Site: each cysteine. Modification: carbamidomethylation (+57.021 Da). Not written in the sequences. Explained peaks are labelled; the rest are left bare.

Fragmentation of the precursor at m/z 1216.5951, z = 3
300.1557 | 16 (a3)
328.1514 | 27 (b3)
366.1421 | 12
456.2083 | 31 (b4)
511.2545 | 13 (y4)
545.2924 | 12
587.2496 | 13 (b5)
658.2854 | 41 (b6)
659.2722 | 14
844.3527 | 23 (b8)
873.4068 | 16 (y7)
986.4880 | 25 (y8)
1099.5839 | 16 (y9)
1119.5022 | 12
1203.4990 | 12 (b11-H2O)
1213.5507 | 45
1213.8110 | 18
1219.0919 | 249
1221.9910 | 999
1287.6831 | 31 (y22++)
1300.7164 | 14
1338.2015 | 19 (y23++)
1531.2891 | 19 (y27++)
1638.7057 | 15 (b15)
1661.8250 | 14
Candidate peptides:
* (ac)-ADVQMADAETFAFQAEINQLLSLIINTFYSNK (90%)
Modifications: acetylation on the N-terminus
Elemental formula: C164H251N39O53S
Mass error: -6.3 ppm
Bond coverage: 12 of 31
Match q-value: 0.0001
Neutral mass: 3646.763 Da

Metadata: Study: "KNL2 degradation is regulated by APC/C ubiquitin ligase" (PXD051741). The sample is from Arabidopsis thaliana. Experimental condition: extract: IgG bead affinity purification, in-gel tryptic digest. Proteins were digested with trypsin. Instrument used: maXis.